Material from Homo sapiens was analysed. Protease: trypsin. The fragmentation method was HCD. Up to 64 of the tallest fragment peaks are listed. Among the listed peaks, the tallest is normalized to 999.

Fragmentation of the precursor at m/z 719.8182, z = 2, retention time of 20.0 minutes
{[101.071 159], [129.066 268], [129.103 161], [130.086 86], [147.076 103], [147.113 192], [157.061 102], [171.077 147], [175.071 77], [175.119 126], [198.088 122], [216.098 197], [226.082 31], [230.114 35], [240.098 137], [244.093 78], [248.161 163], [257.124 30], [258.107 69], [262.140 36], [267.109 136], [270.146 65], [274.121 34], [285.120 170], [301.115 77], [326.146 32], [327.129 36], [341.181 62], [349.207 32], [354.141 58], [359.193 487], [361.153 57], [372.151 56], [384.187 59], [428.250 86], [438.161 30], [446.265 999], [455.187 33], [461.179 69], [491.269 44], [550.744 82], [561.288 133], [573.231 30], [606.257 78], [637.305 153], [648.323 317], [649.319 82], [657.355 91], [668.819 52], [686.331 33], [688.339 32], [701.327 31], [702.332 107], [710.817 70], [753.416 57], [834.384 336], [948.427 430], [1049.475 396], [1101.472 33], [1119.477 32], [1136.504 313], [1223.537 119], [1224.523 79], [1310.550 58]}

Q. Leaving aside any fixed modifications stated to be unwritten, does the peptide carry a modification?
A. Nope.

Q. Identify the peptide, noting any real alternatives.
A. GASSSTNDASDPTTK [secure]

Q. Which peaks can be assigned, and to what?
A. 147.113: y1; 248.161: y2; 349.207: y3; 446.265: y4; 561.288: y5; 648.323: y6; 834.384: y8; 948.427: y9; 1049.475: y10; 1136.504: y11; 1223.537: y12; 129.066: b2; 216.098: b3; 129.103: y1-18; 130.086: y1-17; 428.250: y4-18; 702.332: y7-17; 1119.477: y11-17; 198.088: b3-18; 285.120: b4-18; 372.151: b5-18; 101.071: a2; 710.817: p-18^2+; 147.076: int(SS-28); 157.061: int(SS-18); 175.071: int(SS); 301.115: int(NDA)

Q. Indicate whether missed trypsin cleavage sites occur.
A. No, none.

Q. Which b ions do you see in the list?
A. b2 and b3.